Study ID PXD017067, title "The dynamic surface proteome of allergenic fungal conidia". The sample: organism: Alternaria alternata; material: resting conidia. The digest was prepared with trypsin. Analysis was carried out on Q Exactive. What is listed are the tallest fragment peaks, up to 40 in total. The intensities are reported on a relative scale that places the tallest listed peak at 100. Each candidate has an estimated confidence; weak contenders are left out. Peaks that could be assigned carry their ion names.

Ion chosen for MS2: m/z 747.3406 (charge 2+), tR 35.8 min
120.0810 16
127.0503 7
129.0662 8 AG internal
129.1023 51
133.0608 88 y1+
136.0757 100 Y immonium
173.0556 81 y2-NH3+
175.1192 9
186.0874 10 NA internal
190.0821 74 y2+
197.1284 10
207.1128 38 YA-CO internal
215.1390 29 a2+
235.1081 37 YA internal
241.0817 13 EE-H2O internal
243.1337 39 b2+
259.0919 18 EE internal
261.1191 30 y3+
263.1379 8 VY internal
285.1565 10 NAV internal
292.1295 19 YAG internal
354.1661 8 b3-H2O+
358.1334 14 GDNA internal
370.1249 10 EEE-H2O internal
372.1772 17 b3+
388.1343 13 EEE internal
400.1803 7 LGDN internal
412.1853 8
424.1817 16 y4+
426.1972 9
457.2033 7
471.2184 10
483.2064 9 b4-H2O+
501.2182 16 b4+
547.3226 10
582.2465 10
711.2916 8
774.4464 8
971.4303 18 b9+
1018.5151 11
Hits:
1. IEEELGDNAVYAGN | high
Theoretical neutral mass: 1492.6682 Da
Mass error: -1.0 ppm
Explained intensity: 81%
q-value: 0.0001
Protein: Enolase (ENO, Q9HDT3)
Specificity: one end was not made by the enzyme